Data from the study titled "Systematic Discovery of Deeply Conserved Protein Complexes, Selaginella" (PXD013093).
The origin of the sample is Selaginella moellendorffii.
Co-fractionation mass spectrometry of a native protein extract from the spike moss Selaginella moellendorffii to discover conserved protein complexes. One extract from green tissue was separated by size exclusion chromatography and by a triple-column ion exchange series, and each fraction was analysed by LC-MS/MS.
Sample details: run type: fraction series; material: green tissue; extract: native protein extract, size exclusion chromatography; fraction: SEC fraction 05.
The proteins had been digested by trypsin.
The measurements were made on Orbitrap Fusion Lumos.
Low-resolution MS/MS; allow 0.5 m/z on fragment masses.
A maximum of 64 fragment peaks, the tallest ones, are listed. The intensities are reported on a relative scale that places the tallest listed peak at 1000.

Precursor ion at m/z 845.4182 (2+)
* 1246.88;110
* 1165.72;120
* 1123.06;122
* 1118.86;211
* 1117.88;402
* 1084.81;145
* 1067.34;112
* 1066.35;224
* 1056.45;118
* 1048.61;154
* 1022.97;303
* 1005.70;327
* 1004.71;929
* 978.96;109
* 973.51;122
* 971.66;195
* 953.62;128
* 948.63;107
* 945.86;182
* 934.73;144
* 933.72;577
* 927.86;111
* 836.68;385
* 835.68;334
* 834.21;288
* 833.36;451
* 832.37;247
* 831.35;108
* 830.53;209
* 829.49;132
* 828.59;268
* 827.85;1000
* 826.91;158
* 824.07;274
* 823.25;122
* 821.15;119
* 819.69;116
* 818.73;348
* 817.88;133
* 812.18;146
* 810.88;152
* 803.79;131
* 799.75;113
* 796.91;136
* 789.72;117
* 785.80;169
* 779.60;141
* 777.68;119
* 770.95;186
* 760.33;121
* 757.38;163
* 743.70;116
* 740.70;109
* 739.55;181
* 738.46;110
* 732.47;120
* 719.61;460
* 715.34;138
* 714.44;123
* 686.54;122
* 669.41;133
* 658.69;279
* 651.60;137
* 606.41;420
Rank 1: LTDNEIADVLNETSR
Chance of being right: 0.99
Competing matches: none
Mods: none; Elemental formula: C69H116N20O29; Calculated monoisotopic mass: 1688.8217 Da; Error: +0.1 ppm; Share of listed intensity explained: 39%; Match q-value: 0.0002; Protein match: Armadillo-like repeats domain-containing protein (SELMODRAFT_437286, D8QPW2)
Identified fragments: 606.41 y5; 719.61 y6 +L; 818.73 y7 +V; 933.72 y8 +D; 1004.71 y9 +A; 1117.88 y10 +I; 1246.88 y11 +E; 686.54 b6; 971.66 b9 +ADV; 1084.81 b10 +L; 739.55 b7-H2O; 953.62 b9-H2O; 836.68 p-H2O²⁺; 740.70 b7-H2O M+1; 819.69 y7 M+1; 934.73 y8 M+1; 1005.70 y9 M+1; 1118.86 y10 M+1